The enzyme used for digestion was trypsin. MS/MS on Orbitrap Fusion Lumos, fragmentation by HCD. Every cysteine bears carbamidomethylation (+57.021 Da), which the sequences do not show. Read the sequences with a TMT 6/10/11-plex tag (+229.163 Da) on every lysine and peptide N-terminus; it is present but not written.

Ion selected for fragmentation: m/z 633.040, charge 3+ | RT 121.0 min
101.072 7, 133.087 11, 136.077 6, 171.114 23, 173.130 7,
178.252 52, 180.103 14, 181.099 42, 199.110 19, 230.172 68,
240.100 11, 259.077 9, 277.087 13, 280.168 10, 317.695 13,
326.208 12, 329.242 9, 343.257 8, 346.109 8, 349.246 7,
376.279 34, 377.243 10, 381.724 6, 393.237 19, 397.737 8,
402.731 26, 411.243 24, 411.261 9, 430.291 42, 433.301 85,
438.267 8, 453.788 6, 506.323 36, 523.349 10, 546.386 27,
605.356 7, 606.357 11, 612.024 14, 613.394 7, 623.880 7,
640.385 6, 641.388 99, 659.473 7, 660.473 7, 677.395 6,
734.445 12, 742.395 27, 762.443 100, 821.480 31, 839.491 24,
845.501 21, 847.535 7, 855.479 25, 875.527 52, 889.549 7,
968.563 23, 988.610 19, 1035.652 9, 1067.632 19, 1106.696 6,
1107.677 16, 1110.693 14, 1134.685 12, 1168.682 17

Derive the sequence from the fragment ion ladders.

Precursor at m/z 633.040 and 3+, hence neutral mass 1896.098 Da.

Here is the y series, read from the C-terminus and starting from water plus a proton (19.018):
y1 376.279: +357.261 = K(+229.16)
y2 433.301: +57.022 = G
y3 546.386: +113.085 = L/I
Gap between the last y ion and the whole peptide (MH+): 1350.72 = a gap (residues unknown)

b series, reading in from the N-terminus, initial value a proton (1.007):
b1 393.237: +392.230 = Y with the terminal +229.16
b2 506.323: +113.086 = L/I
b4 762.443: +256.120 = a gap consistent with Q + Q
b5 875.527: +113.084 = L/I
b6 988.610: +113.083 = L/I

b 988.610 plus y 546.386 differs from the neutral mass plus two protons by 363.12 = a gap (residues unknown)

Combined: YL[256.120 Da]LL[363.12 Da]LGK. These steps give only the mass of each gap. L is written for L/I.

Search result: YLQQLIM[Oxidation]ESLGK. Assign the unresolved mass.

Gap 256.120 -> QQ (256.117)
Gap 363.12 -> M[Oxidation]ES (363.110)
The whole peptide comes to 1896.080 Da, against 1896.098 measured.

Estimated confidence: firm
Peak labels: {"y1+": 376.279, "y2+": 433.301, "y3+": 546.386, "b1+": 393.237, "b2+": 506.323, "b4+": 762.443, "b5+": 875.527, "b6+": 988.610, "y6-CH4SO+": 845.501, "a4+": 734.445, "a5+": 847.535, "imm(Q)": 101.072, "imm(Y)": 136.077, "intact tag": 230.172}